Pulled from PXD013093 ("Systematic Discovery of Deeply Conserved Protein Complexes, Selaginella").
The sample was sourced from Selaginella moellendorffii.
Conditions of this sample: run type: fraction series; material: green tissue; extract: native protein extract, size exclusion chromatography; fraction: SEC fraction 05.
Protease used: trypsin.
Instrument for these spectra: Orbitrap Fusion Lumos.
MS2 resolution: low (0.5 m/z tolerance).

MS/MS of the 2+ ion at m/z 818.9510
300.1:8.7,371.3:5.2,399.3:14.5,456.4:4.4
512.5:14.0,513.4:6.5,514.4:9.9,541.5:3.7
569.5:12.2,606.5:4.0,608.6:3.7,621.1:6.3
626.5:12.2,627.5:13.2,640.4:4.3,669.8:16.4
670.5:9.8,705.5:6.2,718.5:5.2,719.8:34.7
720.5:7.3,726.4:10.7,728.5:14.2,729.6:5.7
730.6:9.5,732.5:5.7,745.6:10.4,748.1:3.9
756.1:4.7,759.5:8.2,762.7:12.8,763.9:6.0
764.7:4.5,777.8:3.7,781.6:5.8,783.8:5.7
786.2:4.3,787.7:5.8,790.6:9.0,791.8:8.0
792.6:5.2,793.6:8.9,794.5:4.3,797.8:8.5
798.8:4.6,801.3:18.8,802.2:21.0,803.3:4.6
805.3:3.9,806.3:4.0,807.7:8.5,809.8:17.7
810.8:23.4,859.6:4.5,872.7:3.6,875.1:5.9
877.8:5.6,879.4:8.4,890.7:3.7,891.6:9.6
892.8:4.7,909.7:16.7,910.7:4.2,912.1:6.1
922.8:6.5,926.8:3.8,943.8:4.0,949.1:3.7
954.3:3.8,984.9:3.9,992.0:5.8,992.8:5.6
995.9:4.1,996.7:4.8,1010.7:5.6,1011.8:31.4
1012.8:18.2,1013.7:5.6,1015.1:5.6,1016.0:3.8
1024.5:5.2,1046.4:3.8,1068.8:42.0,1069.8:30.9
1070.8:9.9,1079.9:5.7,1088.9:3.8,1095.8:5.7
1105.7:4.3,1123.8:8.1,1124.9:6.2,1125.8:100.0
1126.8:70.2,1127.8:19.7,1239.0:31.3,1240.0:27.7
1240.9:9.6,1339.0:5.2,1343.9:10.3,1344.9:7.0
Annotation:
mz,ion
1125.8,y11
1126.8,y11 iso1
1068.8,y10
1011.8,y9
1239.0,y12
1069.8,y10 iso1
1240.0,y12 iso1
1012.8,y9 iso1
909.7,b10
669.8,y13²⁺
399.3,b4
728.5,y6
512.5,b5
627.5,y5
569.5,b6
626.5,b7
1343.9,b14
514.4,y4
891.6,b10-H2O
790.6,y15²⁺
1123.8,b12
1344.9,b14 iso1
1124.9,b12 iso1
1095.8,a12
729.6,y6 iso1
1010.7,b11
371.3,a4
892.8,b10-H2O iso1
1105.7,b12-H2O
910.7,b10 iso1
541.5,a6
Sequences that fit:
1. GEIVIGGPSVTLGYFK, probability 65%
2. GEIVIGGPSVTIGYFK, probability 35%
These differ only by I and L, which have the same mass.
Observed mass: 1635.887 Da